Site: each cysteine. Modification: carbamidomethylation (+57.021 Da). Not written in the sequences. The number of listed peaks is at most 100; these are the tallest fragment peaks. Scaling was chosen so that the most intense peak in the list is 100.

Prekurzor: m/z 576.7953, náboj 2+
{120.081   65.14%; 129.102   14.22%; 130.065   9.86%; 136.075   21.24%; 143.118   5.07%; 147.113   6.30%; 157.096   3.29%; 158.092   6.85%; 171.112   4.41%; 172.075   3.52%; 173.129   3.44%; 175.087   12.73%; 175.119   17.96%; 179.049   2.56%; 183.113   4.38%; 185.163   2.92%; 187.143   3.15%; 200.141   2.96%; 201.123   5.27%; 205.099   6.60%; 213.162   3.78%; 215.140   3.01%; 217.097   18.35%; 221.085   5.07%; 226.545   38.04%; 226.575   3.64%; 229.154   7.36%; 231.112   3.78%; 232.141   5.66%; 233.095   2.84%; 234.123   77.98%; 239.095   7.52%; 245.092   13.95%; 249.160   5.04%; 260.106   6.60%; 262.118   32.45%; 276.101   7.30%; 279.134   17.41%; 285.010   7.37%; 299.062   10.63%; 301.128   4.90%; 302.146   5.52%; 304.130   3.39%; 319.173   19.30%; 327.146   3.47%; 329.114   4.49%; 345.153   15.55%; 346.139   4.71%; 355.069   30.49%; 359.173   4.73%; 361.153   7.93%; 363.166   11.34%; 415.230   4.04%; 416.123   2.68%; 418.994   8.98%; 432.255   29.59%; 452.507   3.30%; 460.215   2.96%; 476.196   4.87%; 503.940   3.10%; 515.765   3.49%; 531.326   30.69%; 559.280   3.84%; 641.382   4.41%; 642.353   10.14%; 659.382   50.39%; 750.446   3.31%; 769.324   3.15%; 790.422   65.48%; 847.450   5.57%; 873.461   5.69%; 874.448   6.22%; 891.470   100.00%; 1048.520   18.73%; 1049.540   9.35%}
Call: NFTMQVISGR
Confidence: 99%
Molecular formula: C49H81N15O15S | Theoretical neutral mass: 1151.5757 Da | Precursor error: +0.3 ppm | Matched intensity: 65% | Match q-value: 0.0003 | Taxon: Fervidobacterium changbaicum
Ions assigned: 120.081 F immonium, 158.092 y1-NH3, 173.129 int(IS-CO), 175.119 y1, 183.113 int(IS-H2O), 185.163 int(VI-CO), 201.123 int(IS), 205.099 int(TM-CO), 213.162 int(VI), 232.141 y2, 233.095 int(TM), 234.123 a2, 245.092 b2-NH3, 260.106 int(MQ), 262.118 b2, 302.146 y3-NH3, 319.173 y3, 345.153 b3-H2O, 346.139 b3-NH3, 359.173 int(MQV), 361.153 int(TMQ), 363.166 b3, 415.230 y4-NH3, 432.255 y4, 476.196 b4-H2O, 531.326 y5, 642.353 y6-NH3, 659.382 y6, 790.422 y7, 873.461 y8-H2O, 874.448 y8-NH3, 891.470 y8

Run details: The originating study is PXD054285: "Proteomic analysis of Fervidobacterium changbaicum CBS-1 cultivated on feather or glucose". organism=Fervidobacterium changbaicum. Recorded for this sample: strain: CBS-1; genome: CP026721. Digestion of the proteins employed trypsin. Instrument: Orbitrap Exploris 480.